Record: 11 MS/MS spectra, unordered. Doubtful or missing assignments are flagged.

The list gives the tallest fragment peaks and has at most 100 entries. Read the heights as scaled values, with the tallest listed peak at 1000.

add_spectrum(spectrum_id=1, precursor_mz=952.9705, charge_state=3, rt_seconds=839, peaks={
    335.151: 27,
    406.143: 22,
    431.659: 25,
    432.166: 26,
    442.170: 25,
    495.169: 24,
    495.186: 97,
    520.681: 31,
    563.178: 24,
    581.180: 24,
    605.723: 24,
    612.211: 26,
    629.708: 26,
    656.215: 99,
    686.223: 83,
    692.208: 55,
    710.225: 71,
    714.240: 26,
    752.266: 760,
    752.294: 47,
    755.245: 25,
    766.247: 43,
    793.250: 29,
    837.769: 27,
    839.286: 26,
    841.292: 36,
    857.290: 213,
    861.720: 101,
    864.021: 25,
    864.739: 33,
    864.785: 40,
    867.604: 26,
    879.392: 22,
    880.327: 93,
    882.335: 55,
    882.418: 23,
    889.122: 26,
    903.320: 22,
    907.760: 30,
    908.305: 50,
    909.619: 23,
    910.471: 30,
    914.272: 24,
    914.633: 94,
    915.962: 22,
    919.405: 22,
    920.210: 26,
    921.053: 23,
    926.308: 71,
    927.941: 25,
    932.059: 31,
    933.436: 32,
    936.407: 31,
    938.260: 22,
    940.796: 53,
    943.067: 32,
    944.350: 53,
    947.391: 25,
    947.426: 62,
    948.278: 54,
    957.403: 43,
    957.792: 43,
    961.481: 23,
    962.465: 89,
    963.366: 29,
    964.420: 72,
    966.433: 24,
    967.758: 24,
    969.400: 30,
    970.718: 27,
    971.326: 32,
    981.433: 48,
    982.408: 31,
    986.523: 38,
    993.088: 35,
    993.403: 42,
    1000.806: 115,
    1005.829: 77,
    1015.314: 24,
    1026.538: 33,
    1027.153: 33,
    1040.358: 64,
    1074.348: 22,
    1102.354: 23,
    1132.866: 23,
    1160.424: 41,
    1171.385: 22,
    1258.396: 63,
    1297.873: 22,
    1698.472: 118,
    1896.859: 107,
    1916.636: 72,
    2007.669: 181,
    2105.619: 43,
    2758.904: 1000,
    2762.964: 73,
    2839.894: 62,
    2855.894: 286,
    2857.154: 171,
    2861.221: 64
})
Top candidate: TGSC[Carbamidomethyl]C[Carbamidomethyl]GSFSSQS[Phospho]C[Carbamidomethyl]GGGC[Carbamidomethyl]C[Carbamidomethyl]QPC[Carbamidomethyl]C[Carbamidomethyl]C[Carbamidomethyl]R
Reliability: probable
Close rivals: none in contention
Mods: carbamidomethylation on C4, carbamidomethylation on C5, phosphorylation on S12, carbamidomethylation on C13, carbamidomethylation on C17, carbamidomethylation on C18, carbamidomethylation on C21, carbamidomethylation on C22 and carbamidomethylation on C23
Matched intensity: 35%
Organism: Mus musculus
Precursor neutral mass: 2855.890 Da
Order not fixed by the main ion series: T1-C4, C5-S7, S9-Q11, G14-C17, P20-C21, C23-R24
Fragment matches:
752.266 y5
857.290 b8
2007.669 b19-H3PO4
1698.472 y13
1000.806 y16^2+
495.186 y3
880.327 y6
686.223 y11^2+
710.225 b7
926.308 b9-H2O
1040.358 y7
692.208 b7-H2O
948.278 y15-H2O^2+
908.305 y15-H3PO4^2+
2105.619 b19
766.247 y12^2+
864.785 y14-H3PO4^2+
520.681 y7^2+
335.151 y2
839.286 b8-H2O
406.143 b4
1074.348 y17^2+
1297.873 y21-NH3^2+

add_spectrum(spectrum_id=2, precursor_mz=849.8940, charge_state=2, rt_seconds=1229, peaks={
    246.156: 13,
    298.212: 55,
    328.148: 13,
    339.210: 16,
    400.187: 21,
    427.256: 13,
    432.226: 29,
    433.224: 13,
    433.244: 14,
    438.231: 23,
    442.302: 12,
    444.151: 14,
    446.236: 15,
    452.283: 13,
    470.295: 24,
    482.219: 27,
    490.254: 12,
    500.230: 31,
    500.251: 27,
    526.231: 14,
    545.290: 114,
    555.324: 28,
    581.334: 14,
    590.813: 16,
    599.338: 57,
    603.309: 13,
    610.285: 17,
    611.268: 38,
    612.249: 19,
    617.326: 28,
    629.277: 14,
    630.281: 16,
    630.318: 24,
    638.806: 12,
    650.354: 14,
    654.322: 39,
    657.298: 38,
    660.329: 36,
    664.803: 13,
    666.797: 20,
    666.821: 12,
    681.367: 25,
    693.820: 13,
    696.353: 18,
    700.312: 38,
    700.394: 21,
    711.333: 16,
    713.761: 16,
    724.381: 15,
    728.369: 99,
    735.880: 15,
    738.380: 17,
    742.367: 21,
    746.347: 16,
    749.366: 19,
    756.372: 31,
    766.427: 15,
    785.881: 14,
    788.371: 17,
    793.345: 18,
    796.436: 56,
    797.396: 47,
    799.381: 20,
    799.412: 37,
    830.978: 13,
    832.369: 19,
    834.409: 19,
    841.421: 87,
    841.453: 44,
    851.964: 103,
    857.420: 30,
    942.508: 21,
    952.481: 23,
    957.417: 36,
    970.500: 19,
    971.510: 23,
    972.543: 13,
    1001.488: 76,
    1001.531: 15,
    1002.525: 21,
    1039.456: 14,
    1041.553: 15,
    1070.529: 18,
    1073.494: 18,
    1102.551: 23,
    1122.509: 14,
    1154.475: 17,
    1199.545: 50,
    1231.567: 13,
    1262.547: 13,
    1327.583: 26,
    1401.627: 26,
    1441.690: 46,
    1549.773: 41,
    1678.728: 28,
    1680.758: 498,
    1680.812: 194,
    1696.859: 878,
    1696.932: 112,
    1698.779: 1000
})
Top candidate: QELEEIC[Carbamidomethyl]HDLE[Carbamidomethyl]AR
Reliability: unlikely
Close rivals: none in contention
Precursor neutral mass: 1697.773 Da
Fragment matches:
1698.779 parent
1199.545 y9
797.396 y6
1441.690 y11
611.268 b5-H2O
660.329 y5
957.417 y7
500.230 b4
432.226 y3
482.219 b4-H2O
742.367 b6
612.249 b5-NH3
1154.475 b9
629.277 b5
1039.456 b8
246.156 y2
664.803 y10^2+

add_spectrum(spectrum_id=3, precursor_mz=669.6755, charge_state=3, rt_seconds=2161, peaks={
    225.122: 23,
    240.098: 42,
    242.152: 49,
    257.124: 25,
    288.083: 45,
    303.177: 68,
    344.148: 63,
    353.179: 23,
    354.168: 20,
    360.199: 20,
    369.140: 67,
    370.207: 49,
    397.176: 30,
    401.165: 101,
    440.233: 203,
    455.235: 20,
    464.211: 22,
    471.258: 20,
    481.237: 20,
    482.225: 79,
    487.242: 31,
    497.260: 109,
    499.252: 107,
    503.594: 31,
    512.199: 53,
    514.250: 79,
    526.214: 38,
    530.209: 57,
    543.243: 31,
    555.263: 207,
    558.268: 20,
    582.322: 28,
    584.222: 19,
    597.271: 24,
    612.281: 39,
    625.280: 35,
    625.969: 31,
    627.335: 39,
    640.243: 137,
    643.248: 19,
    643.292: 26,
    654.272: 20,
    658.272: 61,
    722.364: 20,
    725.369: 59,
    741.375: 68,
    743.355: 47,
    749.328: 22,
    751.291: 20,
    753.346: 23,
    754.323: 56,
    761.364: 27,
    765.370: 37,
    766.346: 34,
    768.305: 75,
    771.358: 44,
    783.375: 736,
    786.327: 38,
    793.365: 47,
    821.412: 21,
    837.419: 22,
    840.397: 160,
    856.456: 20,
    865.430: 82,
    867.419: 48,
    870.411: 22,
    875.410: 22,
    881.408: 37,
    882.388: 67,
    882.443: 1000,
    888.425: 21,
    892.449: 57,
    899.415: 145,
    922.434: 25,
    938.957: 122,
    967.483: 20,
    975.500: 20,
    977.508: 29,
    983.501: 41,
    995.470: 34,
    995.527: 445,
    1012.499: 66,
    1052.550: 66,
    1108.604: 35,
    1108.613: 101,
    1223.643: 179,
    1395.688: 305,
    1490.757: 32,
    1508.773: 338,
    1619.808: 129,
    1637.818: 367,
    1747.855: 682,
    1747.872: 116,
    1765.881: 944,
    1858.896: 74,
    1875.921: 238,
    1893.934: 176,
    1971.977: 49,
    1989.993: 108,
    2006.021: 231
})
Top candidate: LQQELD[Carbamidomethyl]DLLVDLDHQR
Reliability: likely
Close rivals: none in contention
Precursor neutral mass: 2006.005 Da
Fragment matches:
882.443 y7
1765.881 y14
783.375 y6
1747.855 y14-H2O
995.527 y8
1637.818 y13
1508.773 y12
1395.688 y11
1875.921 y15-H2O
555.263 y4
440.233 y3
1223.643 y10
1893.934 y15
899.415 b7
1619.808 y13-H2O
938.957 y15-NH3^2+
499.252 b4
401.165 internal-LD[Carbamidomethyl]D
1108.613 y9
482.225 b4-NH3
514.250 internal-LD[Carbamidomethyl]DL
303.177 y2
882.388 b7-NH3
1012.499 b8
344.148 internal-DLD
530.209 internal-ELD[Carbamidomethyl]D
242.152 b2
370.207 b3
288.083 internal-D[Carbamidomethyl]D
881.408 b7-H2O
765.370 y6-H2O
995.470 b8-NH3
766.346 y6-NH3
1490.757 y12-H2O
543.243 internal-QELD[Carbamidomethyl]
977.508 y8-H2O
257.124 internal-QQ
353.179 b3-NH3
225.122 b2-NH3
481.237 b4-H2O
471.258 a4

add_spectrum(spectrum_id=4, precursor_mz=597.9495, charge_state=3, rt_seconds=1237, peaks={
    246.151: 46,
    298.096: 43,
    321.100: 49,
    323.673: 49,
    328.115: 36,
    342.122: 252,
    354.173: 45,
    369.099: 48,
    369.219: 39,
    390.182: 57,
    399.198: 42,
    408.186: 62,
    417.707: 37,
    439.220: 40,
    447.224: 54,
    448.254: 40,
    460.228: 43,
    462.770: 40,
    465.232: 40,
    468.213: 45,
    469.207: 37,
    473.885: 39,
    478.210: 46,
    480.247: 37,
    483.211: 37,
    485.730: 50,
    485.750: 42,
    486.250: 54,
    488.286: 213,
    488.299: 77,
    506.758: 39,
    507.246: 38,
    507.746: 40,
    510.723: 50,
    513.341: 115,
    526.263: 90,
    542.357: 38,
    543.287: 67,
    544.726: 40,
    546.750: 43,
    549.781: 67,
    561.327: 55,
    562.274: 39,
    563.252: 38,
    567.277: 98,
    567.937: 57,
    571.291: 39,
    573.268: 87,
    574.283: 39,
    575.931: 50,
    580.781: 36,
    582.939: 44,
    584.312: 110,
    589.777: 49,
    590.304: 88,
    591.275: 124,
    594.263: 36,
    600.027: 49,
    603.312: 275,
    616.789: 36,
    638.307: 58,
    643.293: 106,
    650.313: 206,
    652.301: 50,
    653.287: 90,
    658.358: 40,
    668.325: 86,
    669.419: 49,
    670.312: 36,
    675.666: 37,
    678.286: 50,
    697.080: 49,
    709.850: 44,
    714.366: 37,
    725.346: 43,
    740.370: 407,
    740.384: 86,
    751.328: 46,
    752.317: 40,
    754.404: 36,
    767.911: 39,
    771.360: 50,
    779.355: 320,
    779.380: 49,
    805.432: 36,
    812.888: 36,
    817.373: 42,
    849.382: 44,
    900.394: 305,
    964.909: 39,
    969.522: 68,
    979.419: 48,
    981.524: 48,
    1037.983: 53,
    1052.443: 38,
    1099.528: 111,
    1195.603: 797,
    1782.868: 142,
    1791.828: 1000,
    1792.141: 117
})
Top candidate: KQELEEIC[Carbamidomethyl]HDLEAR, carrying a sodium ion in place of a proton (+21.982 Da) at an undetermined site
Reliability: probable
Close rivals: none in contention
Organism: Mus musculus
Precursor neutral mass: 1790.827 Da
Fragment matches:
1791.828 parent
740.370 y6
779.355 b6
900.394 y7
603.312 y5
488.286 y4
650.313 b5
408.186 b3
390.182 b6^2+
507.746 y8^2+ isotope
507.246 y8^2+
563.252 y9-NH3^2+

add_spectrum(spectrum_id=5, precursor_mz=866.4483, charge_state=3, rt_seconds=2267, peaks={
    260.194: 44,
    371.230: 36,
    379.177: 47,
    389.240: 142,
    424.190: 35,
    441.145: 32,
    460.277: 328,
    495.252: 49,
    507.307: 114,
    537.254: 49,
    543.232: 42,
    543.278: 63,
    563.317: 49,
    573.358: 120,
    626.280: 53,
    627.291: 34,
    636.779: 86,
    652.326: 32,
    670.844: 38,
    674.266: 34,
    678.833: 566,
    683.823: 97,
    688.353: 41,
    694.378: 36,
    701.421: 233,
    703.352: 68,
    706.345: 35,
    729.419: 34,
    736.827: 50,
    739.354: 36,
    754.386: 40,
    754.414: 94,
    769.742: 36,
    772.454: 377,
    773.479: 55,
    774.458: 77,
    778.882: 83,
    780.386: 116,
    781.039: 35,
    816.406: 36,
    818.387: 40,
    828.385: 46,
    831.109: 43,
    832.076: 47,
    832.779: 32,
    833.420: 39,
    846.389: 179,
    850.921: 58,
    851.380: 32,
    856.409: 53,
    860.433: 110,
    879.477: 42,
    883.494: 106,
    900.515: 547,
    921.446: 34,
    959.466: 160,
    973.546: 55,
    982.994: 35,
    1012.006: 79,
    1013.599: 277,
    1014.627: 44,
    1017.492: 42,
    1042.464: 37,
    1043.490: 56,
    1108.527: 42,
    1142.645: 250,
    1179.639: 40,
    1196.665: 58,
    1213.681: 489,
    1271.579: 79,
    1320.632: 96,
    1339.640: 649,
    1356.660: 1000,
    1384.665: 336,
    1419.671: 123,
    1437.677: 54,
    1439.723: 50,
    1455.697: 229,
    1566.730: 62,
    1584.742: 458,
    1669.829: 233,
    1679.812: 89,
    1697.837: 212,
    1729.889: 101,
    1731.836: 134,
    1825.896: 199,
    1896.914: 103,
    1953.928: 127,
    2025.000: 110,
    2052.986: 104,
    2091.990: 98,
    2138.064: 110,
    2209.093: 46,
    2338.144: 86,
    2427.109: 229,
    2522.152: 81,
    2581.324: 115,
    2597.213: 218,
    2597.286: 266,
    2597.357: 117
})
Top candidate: KLEGDSTDLS[Dehydrated]DQIAELQAQIAELK
Reliability: possible
Close rivals: KLEGDSTDLSD[Dehydrated]QIAELQAQIAELK, possible
Organism: Mus musculus
Precursor neutral mass: 2596.323 Da
Fragment matches under the best match:
1356.660 a13
900.515 y8
1213.681 y11
1584.742 b15
772.454 y7
1384.665 b13
460.277 y4
1013.599 y9
1142.645 y10
701.421 y6
1669.829 a16
1455.697 b14
1697.837 b16
1825.896 b17
846.389 b8
959.466 b9
389.240 y3
573.358 y5
507.307 y9^2+
2025.000 b19
2138.064 b20
883.494 y8-NH3
1896.914 b18
683.823 b13-H2O^2+
1679.812 b16-H2O
2338.144 b22
1271.579 b12
543.278 b5
1566.730 b15-H2O
1196.665 y11-NH3
1437.677 b14-H2O
563.317 y10-NH3^2+
2209.093 b21
260.194 y2
818.387 a8
371.230 b3
627.291 b12-H2O^2+

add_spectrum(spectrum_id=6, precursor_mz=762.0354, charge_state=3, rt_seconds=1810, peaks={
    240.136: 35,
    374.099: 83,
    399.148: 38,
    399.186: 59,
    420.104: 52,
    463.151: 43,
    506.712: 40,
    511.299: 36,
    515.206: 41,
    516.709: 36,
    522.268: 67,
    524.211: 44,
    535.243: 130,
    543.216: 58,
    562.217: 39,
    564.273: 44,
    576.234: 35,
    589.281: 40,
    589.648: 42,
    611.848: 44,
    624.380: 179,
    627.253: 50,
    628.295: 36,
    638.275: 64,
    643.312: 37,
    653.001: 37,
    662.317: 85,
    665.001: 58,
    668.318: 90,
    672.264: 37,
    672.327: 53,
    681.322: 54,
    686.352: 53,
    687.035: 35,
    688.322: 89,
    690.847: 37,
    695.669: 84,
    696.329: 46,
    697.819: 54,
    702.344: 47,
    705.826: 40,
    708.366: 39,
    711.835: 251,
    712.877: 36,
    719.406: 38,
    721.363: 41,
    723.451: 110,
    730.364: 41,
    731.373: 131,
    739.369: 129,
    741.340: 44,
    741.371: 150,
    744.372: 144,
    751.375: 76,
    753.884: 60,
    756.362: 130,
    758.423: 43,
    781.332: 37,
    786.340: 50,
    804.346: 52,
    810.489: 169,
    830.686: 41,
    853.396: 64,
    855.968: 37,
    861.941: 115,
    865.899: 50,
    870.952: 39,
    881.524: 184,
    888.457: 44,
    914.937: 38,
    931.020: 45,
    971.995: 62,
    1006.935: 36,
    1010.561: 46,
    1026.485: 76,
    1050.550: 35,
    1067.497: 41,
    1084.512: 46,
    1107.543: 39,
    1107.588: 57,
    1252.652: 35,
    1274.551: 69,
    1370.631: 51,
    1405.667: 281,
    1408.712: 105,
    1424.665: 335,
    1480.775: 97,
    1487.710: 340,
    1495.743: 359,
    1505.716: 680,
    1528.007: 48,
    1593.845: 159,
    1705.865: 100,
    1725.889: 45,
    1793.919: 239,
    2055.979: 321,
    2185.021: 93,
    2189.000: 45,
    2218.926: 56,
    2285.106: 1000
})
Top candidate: VEDM[Oxidation]AELT[Dehydrated]C[Carbamidomethyl]LNEASVLHNLK
Reliability: probable
Close rivals: none in contention
Mods: oxidation on M4, dehydration on T8 and carbamidomethylation on C9
Matched intensity: 25%
Precursor neutral mass: 2283.084 Da
Order not fixed by the main ion series: D3-M4, T8-N11, H17-K20
Fragment matches:
2055.979 y18
1793.919 y16
881.524 y8
624.380 y5
810.489 y7
1593.845 y14
756.362 parent-NH3^3+
861.941 y15^2+
723.451 y6
1705.865 y15-NH3
1480.775 y13
2185.021 y19
1274.551 b11
1107.588 y10-NH3
804.346 b7
786.340 b7-H2O
1010.561 y9
1084.512 y19-NH3^2+
888.457 y16-H2O^2+
463.151 internal-EDM[Oxidation]A
562.217 b5
690.847 y12-NH3^2+
511.299 y4

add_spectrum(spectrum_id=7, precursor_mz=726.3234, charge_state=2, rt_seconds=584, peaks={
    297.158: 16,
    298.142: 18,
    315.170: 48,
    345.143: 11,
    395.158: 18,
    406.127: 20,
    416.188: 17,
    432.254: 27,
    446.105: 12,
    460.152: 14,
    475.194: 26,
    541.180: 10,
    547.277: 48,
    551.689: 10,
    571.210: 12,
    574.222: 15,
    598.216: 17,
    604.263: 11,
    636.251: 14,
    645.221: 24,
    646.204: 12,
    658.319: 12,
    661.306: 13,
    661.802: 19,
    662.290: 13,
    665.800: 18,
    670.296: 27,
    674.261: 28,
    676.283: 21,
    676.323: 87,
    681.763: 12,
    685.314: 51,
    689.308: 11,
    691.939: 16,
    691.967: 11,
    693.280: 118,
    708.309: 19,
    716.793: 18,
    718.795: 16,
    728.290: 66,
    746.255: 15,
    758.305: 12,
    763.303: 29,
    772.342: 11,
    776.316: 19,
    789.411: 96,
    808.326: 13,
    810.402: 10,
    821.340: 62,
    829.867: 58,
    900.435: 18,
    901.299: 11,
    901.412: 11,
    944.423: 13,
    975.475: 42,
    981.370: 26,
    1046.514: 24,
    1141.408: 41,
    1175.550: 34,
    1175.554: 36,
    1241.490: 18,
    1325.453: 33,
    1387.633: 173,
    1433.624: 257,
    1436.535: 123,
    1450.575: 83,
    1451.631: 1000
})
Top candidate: EM[Oxidation]EAE[Carbamidomethyl]LEDERK
Reliability: possible
Close rivals: none in contention
Precursor neutral mass: 1450.632 Da
Fragment matches:
1451.631 parent
789.411 y6
676.323 y5
547.277 y4
975.475 y7
1175.554 y9
432.254 y3
1046.514 y8
645.221 b5-H2O
406.127 b3
661.802 y10^2+
776.316 b6
758.305 b6-H2O
658.319 y5-H2O

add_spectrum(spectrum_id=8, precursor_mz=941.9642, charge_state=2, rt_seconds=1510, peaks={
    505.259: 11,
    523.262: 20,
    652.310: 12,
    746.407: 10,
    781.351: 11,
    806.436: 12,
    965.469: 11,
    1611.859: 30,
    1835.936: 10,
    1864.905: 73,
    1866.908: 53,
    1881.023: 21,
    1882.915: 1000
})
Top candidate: HSQAVEELAD[Carbamidomethyl]QLEQTK
Reliability: possible
Close rivals: none in contention
Precursor neutral mass: 1881.914 Da
Fragment matches:
1882.915 parent
523.262 b5
652.310 b6
965.469 b9
781.351 b7
505.259 y4
746.407 y6

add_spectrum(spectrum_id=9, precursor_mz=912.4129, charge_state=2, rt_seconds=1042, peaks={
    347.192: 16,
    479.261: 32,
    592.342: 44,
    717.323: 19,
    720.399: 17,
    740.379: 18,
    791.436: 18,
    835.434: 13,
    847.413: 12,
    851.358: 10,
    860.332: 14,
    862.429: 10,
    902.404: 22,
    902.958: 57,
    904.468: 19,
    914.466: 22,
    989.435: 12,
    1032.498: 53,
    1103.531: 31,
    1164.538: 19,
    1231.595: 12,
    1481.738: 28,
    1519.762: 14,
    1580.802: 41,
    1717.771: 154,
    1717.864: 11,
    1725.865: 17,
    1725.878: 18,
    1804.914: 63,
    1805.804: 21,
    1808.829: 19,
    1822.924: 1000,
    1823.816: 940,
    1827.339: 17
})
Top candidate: KMEDGVGC[Carbamidomethyl]LE[Carbamidomethyl]TAEEAK
Reliability: unlikely
Close rivals: KMEDGVGC[Carbamidomethyl]LETAE[Carbamidomethyl]EAK, unlikely
Precursor neutral mass: 1822.811 Da
Fragment matches under the best match:
1823.816 parent
717.323 b7
1164.538 y10
347.192 y3
860.332 b8-NH3

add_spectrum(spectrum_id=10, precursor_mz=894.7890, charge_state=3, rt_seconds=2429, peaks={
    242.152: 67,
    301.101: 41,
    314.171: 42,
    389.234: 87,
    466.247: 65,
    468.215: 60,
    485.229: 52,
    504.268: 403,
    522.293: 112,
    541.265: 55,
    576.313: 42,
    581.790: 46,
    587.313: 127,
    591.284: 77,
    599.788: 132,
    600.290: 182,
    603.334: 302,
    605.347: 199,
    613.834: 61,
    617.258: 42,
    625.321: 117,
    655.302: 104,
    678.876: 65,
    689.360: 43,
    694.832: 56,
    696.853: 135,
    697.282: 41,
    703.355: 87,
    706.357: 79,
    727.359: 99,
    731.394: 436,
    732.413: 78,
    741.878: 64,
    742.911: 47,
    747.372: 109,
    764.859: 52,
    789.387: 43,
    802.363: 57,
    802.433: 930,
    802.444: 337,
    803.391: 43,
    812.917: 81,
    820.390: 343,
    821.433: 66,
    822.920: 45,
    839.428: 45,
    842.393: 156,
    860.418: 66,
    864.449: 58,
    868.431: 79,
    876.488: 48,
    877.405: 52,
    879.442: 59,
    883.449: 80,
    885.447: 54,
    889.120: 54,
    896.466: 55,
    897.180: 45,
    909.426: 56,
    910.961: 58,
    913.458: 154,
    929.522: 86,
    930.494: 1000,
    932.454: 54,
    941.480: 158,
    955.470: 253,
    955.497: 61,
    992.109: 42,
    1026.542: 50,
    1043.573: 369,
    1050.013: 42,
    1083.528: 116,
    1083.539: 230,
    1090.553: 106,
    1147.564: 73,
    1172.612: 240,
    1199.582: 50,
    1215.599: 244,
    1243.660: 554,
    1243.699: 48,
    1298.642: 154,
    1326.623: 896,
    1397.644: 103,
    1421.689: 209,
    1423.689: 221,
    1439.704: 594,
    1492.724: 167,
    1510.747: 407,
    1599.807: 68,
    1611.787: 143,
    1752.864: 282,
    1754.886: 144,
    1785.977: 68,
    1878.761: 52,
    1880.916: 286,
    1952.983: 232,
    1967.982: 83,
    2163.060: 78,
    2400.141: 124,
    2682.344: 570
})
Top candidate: KLDGET[Dehydrated]TDLQDQIAELQAQVDELK
Reliability: unlikely
Close rivals: KLDGETT[Dehydrated]DLQDQIAELQAQVDELK, unlikely; KLD[Dehydrated]GETTDLQDQIAELQAQVDELK, unlikely; KLDGETTD[Dehydrated]LQDQIAELQAQVDELK, unlikely
Precursor neutral mass: 2681.345 Da
Fragment matches under the best match:
930.494 y8
802.433 y7
1326.623 b12
1439.704 b13
2682.344 parent
1243.660 y11
731.394 y6
1510.747 b14
504.268 y4
1043.573 y9
820.390 b15^2+
603.334 y5
1880.916 b17
1752.864 b16
955.470 b9
1172.612 y10
1421.689 b13-H2O
600.290 b11^2+ isotope
1492.724 b14-H2O
842.393 b8
913.458 y8-NH3
599.788 b11^2+
1083.528 b10
522.293 y9^2+
747.372 b14-NH3^2+
655.302 b12-NH3^2+
727.359 b7
389.234 y3
868.431 b16-NH3^2+
1147.564 b21^2+
1599.807 y14
242.152 internal-LQ
678.876 y12^2+
864.449 y15^2+
932.454 b17-NH3^2+
889.120 parent-NH3^3+
1026.542 y9-NH3
742.911 y13^2+
314.171 internal-IAE

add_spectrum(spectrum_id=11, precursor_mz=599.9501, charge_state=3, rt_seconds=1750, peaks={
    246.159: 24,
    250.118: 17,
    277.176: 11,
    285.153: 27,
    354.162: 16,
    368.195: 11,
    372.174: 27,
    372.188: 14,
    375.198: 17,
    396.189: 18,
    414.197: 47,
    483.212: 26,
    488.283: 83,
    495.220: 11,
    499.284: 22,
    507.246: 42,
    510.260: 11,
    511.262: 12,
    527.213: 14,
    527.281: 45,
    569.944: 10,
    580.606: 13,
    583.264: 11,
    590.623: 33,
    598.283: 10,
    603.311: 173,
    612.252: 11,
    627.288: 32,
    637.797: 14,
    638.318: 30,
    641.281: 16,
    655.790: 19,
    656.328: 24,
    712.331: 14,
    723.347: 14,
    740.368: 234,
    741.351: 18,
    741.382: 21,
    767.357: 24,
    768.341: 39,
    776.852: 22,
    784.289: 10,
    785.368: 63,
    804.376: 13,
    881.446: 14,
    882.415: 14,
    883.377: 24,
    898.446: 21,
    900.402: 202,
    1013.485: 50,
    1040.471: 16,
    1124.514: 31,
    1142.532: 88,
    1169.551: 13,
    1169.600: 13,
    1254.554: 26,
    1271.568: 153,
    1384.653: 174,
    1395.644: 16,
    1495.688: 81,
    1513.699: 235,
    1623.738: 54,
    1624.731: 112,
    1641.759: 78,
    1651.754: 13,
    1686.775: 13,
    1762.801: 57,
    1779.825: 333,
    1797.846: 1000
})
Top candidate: [Formyl]-KQELEEIC[Carbamidomethyl]HDLEAR
Reliability: probable
Close rivals: none in contention
Mods: formylation on the N-terminus and carbamidomethylation on C8
Matched intensity: 81%
Organism: Mus musculus
Precursor neutral mass: 1796.828 Da
Order not fixed by the main ion series: none
Fragment matches:
1797.846 parent
1513.699 y12
740.368 y6
900.402 y7
1384.653 y11
603.311 y5
1271.568 y10
1624.731 y13-NH3
1142.532 y9
488.283 y4
1495.688 y12-H2O
1641.759 y13
785.368 b6
1623.738 b13
1013.485 y8
414.197 b3
527.281 b4
507.246 y8^2+
768.341 b6-NH3
627.288 y10-H2O^2+
1124.514 y9-H2O
638.318 b5-H2O
285.153 b2
372.174 internal-ELE
1254.554 y10-NH3
767.357 b6-H2O
246.159 y2
656.328 b5
883.377 y7-NH3
776.852 b12^2+
898.446 b7
655.790 b10^2+
396.189 b3-H2O
375.198 y3
1040.471 b8-H2O
712.331 b11^2+
723.347 y6-NH3
510.260 b4-NH3
495.220 internal-HDLE

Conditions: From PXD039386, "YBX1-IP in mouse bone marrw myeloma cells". Taxon: Mus musculus. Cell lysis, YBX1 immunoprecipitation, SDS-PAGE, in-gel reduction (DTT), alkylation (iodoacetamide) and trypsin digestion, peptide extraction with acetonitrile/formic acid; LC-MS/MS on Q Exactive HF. Sample conditions: material: bone marrow myeloma cells; treatment: immunoprecipitation with anti-YBX1 antibody; extract: YBX1 immunoprecipitate, in-gel trypsin digest. Peptides were produced with trypsin as the protease. Fragmentation: CID; instrument: Q Exactive HF.